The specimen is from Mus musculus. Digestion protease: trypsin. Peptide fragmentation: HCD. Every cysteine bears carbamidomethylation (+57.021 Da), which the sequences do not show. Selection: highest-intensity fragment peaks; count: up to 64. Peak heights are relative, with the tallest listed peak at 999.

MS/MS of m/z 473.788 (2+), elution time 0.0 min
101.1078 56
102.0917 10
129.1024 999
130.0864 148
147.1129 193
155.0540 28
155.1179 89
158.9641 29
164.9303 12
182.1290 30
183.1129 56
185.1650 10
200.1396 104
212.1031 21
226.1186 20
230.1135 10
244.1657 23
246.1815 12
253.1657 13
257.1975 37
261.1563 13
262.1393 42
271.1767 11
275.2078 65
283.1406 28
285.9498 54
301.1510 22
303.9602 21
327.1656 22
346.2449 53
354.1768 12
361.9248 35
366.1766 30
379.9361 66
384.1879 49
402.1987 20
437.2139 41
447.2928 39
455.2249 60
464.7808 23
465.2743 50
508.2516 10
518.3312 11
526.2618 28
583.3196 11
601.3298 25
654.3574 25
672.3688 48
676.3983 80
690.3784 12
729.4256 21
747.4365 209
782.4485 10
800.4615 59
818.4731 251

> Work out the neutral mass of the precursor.
First m/z − 1.00728, then × 2: 945.561 Da.

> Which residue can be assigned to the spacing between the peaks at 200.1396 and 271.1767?
The interval measures 71.0371 and matches alanine (A), residue mass 71.0371.

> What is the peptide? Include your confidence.
KAAGTATAKK - confident

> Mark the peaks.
[(147.1129, "y1"), (275.2078, "y2"), (346.2449, "y3"), (447.2928, "y4"), (518.3312, "y5"), (676.3983, "y7"), (747.4365, "y8"), (818.4731, "y9"), (200.1396, "b2"), (271.1767, "b3"), (601.3298, "b7"), (672.3688, "b8"), (800.4615, "b9"), (129.1024, "y1-H2O"), (130.0864, "y1-NH3"), (257.1975, "y2-H2O"), (729.4256, "y8-H2O"), (182.1290, "b2-H2O"), (183.1129, "b2-NH3"), (253.1657, "b3-H2O"), (583.3196, "b7-H2O"), (654.3574, "b8-H2O"), (782.4485, "b9-H2O"), (101.1078, "a1"), (464.7808, "prec-H2O++"), (465.2743, "prec-NH3++"), (212.1031, "internal-AGT-H2O"), (230.1135, "internal-AGT"), (301.1510, "internal-AAGT")]

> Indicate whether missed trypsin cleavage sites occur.
2, after K1 and K9.